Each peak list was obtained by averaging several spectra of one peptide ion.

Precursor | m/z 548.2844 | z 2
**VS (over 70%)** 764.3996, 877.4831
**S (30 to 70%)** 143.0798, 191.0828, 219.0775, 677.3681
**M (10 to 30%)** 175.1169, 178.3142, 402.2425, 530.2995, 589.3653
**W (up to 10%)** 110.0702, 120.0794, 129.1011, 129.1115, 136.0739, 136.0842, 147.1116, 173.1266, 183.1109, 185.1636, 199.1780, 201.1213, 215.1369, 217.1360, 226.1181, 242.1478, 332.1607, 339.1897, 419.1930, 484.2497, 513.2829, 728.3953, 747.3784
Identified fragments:
175.1169 y1 +R
402.2425 y4 +GGI
530.2995 y5 +Q
677.3681 y6 +F
339.1897 y6++
764.3996 y7 +S
877.4831 y8 +L
219.0775 b2 +SM
332.1607 b3 +L
419.1930 b4 +S
747.3784 y7-NH3
191.0828 a2
173.1266 LS-CO internal
183.1109 LS-H2O internal
201.1213 LS internal
120.0794 imm(F)
129.1115 imm(R)
Likeliest peptide: SMLSFQGGIR
Conf.: very high, 99%
Close rivals: -
Mods: none; Molecular formula: C47H78N14O14S; Protein match: 2-dehydro-3-deoxy-D-gluconate 5-dehydrogenase (kduD, P37769); Position in protein: 145-154; Organism: Escherichia coli

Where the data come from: The sample derives from Escherichia coli. Fragmentation used: HCD.